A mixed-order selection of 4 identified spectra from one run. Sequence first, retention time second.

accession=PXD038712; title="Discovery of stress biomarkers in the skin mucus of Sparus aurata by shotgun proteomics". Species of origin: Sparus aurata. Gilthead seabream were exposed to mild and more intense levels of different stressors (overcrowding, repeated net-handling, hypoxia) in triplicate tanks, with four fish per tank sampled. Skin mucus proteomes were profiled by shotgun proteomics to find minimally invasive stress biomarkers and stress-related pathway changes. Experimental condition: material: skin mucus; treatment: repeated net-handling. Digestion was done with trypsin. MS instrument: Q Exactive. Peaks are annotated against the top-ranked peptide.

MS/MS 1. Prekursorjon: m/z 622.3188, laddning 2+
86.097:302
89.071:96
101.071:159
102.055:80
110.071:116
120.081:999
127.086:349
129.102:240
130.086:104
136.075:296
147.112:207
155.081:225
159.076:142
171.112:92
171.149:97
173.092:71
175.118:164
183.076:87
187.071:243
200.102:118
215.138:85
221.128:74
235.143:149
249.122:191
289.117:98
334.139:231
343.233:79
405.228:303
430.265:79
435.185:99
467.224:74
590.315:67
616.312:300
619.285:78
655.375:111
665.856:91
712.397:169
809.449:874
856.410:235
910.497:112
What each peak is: y1 +K (147.112); y3 +PV (343.233); y4 +S (430.265); y6 +PQ (655.375); y7 +G (712.397); y8 +P (809.449); y8 2+ (405.228); y9 +T (910.497); b2 +DA (187.071); b3 +F (334.139); b4 +T (435.185); y1-H2O (129.102); y1-NH3 (130.086); a2 (159.076); int. PG-CO (127.086); int. PG (155.081); int. FT-CO (221.128); int. FT (249.122); int. PGPQS (467.224); imm(Q) (101.071); imm(F) (120.081)
Sequences that fit: {"DAFTPGPQSPVK": "firm"}
Elution time: 54.1 minutes

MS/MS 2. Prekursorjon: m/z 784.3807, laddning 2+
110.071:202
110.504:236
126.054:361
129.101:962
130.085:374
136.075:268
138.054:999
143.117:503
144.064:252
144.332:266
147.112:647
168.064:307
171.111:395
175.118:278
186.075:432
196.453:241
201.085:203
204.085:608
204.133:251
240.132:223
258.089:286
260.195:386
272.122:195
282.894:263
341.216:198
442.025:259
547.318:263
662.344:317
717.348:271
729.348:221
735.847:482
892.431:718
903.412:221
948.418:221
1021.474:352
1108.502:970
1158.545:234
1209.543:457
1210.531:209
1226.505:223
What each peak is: y1 +R (175.118); y5 (547.318); y6 +D (662.344); y8 +TE (892.431); y9 +E (1021.474); y10 +S (1108.502); y11 +T (1209.543); b2 +GL (171.111); b3-H2O (240.132); a2 (143.117)
Sequences that fit: {"GLSTTSETEDTITGR": "good"}
Likely co-fragmented peptide: VLQYC[+57.0215]SSPVDENR (2+), giving b3 (341.216); y6 (729.348); y8 (903.412); y10 (1226.505)
Elution time: 48.0 minutes

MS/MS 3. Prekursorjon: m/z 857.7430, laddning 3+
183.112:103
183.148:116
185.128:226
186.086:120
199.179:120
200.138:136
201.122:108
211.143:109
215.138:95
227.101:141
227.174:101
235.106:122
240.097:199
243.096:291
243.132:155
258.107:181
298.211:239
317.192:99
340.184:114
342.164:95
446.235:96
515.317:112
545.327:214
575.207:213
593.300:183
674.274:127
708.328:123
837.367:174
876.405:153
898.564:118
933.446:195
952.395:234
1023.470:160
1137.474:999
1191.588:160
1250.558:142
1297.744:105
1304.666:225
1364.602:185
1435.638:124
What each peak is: y3 +AAR (317.192); y4 +E (446.235); y5 +F (593.300); y6 +D (708.328); y7 +E (837.367); y8 +D (952.395); y10 +GQ (1137.474); y11 +I (1250.558); y12 +N (1364.602); y13 +A (1435.638); b2 +EQ (258.107); b8 (876.405); b9 +F (1023.470); b2-H2O (240.097); b5-H2O (575.207); b6-H2O (674.274); int. IA (185.128); int. QG (186.086)
Sequences that fit: {"EQGYDVIAFLANIGQDEDFEAAR": "good"}
Elution time: 150.0 minutes

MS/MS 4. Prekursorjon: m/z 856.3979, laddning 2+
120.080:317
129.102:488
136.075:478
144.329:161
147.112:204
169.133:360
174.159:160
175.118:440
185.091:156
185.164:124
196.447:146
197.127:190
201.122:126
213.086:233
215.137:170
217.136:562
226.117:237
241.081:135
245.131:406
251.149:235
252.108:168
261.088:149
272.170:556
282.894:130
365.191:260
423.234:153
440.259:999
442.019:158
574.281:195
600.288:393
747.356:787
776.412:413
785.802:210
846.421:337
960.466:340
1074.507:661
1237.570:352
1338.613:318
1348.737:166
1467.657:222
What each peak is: y1 +R (175.118); y4 +PPA (440.259); y5 +C[+57.0215] (600.288); y6 +F (747.356); y7 +V (846.421); y8 +N (960.466); y9 +N (1074.507); y10 +Y (1237.570); y11 +T (1338.613); y12 +E (1467.657); b2 +LM (245.131); y4-NH3 (423.234); a2 (217.136); int. ME (261.088); imm(F) (120.080); imm(Y) (136.075)
Sequences that fit: {"LMETYNNVFC[+57.0215]PPAR": "firm"}
Elution time: 96.0 minutes